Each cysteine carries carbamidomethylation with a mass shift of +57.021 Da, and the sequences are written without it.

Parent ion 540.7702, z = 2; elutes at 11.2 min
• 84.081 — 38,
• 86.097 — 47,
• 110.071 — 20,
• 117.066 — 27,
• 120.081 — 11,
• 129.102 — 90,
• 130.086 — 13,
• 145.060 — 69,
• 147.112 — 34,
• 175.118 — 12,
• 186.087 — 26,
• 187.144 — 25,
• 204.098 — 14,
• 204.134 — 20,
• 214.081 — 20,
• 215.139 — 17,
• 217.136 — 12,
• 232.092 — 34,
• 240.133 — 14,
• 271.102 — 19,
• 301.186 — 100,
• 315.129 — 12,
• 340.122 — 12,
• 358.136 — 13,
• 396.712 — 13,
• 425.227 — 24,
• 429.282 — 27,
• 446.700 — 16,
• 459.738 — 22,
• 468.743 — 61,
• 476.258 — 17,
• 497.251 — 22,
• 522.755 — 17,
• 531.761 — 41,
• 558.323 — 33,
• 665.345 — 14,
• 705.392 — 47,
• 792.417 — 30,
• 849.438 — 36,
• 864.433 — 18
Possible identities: {"SGSGSFEKPGK": "secure"}
PTMs: none; Formula: C46H73N13O17; Theoretical neutral mass: 1079.5247 Da; Precursor mass error: +1.0 ppm; Backbone bonds with an ion: 10 of 10; Observed mass: 1079.526 Da; Order taken from the database: none
Ions assigned: y3 = 301.186; y1-H2O = 129.102; b2 = 145.060; y9 2+ = 468.743; y6 = 705.392; precursor-H2O 2+ = 531.761; imm K-NH3 = 84.081; y8 = 849.438; y1 = 147.112; b3 = 232.092; y5 = 558.323; y7 = 792.417; y4 = 429.282; a2 = 117.066; y8 2+ = 425.227; y10 2+ = 497.251; y9-H2O 2+ = 459.738; y2 = 204.134; b3-H2O = 214.081; b4-H2O = 271.102; a3 = 204.098; y1-NH3 = 130.086; b5-H2O = 358.136; y7 2+ = 396.712; imm F = 120.081

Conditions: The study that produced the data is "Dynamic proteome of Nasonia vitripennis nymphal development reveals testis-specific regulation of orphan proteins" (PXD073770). Derived from Nasonia vitripennis. enzyme=trypsin. Instrument used: Q Exactive HF.